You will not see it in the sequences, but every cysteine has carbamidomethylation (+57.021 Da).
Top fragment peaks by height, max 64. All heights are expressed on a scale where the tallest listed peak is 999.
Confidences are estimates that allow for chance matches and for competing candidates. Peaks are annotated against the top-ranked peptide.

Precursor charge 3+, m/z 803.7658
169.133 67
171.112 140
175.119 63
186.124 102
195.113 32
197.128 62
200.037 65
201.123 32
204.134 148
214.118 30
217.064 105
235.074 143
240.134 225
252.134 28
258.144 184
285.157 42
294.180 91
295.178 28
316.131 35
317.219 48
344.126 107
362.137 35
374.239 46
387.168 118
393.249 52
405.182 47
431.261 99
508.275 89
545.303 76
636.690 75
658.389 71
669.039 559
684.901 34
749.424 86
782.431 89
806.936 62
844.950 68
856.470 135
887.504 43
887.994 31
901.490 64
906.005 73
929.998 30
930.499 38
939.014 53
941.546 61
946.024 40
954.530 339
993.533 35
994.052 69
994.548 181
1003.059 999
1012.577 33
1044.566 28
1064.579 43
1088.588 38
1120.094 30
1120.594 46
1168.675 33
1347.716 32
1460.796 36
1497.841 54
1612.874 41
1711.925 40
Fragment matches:
- 169.133: int(PV-CO)
- 171.112: b_2
- 186.124: y_2-H2O
- 195.113: int(PP)
- 197.128: int(PV)
- 201.123: int(SL)
- 204.134: y_2
- 217.064: int(SM(+15.99)-H2O)
- 235.074: int(SM(+15.99))
- 240.134: b_3-H2O
- 258.144: b_3
- 285.157: int(LNG)
- 294.180: int(PPV)
- 317.219: y_3
- 374.239: y_4
- 387.168: b_4-H2O
- 393.249: int(PPVV)
- 405.182: b_4
- 431.261: y_5
- 508.275: int(PPVVD)
- 545.303: y_6
- 658.389: y_7
- 684.901: y_14++
- 749.424: y_15++
- 782.431: precursor-CH4SO+++
- 806.936: y_16++
- 856.470: y_17++
- 906.005: y_18++
- 941.546: y_10
- 946.024: y_19-NH3++
- 954.530: y_19++
- 994.052: y_20-H2O++
- 994.548: y_20-NH3++
- 1003.059: y_20++
- 1012.577: y_11
- 1120.094: y_22++
- 1120.594: y_22++ iso1
- 1168.675: y_12
- 1497.841: y_15
- 1612.874: y_16
- 1711.925: y_17
Peptide matches:
* AVSM(+15.99)PPVVDESLRAPSVLNGGLGK - 99%
Theoretical neutral mass: 2408.2733 Da | Precursor mass error: +0.9 ppm | Explained intensity: 74% | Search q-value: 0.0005 | Order not shown by the fragments: A1-V2, S11-L12, P15-V17, G23-K24

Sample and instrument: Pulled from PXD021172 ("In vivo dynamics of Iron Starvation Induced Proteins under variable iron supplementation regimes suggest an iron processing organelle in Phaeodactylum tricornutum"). Sample from Phaeodactylum tricornutum. The sample: material: cells. Digest: trypsin. Acquired on Q Exactive Plus.